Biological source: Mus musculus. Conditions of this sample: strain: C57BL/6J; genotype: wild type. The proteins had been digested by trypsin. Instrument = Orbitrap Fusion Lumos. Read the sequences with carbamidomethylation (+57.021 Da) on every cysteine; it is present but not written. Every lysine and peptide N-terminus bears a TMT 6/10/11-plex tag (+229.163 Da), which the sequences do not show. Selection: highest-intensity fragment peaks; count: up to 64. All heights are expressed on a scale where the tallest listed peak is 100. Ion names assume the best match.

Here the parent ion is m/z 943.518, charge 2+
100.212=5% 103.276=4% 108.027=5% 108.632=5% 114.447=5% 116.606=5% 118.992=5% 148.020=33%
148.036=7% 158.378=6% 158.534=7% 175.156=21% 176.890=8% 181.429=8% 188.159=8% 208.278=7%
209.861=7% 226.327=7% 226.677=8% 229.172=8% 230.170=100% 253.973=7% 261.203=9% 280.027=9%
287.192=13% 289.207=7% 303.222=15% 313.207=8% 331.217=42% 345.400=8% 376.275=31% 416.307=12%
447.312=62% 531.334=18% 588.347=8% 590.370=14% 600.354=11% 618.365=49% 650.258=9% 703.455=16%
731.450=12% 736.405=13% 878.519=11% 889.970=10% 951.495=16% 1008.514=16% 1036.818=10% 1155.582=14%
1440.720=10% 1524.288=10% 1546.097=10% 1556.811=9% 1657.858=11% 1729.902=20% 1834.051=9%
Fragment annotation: 376.275: y1 +K; 447.312: y2 +A; 736.405: y5 +SSD; 951.495: y8 +GGT; 1008.514: y9 +G; 1155.582: y10 +F; 331.217: b1 +T; 531.334: b3 +IS; 618.365: b4 +S; 731.450: b5 +L; 878.519: b6 +F; 600.354: b4-H2O; 303.222: a1; 416.307: a2; 590.370: a4; 703.455: a5; 230.170: whole tag
Possible identities:
  TISSLFGGGTSSDAK | almost certain
Modifications: only the fixed ones
Elemental formula: C76[13C]8H138N18[15N]2O28
Calculated monoisotopic mass: 1885.0199 Da
Explained intensity: 57%
Cleavages seen: 9 of 14
Source protein: Hypoxia up-regulated protein 1 (Hyou1, Q9JKR6)
Taxon: Mus musculus
Observed mass: 1885.021 Da
Cleavage: one end was not made by the enzyme